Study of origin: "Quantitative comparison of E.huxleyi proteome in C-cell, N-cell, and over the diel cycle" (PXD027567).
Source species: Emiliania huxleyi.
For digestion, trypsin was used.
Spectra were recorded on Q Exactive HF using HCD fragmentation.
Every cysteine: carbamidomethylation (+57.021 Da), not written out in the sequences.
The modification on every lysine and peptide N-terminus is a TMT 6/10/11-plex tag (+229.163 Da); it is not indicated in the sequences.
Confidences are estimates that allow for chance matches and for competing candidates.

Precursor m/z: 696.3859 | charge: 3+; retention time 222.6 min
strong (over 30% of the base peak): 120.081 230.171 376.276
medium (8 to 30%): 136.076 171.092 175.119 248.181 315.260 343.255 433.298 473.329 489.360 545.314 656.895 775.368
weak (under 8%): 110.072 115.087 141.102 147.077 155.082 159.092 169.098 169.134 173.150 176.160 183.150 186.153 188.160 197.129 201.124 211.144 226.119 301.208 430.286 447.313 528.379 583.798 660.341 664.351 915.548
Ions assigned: nothing assigned
Top hit: not identified
Measured neutral mass: 2086.136 Da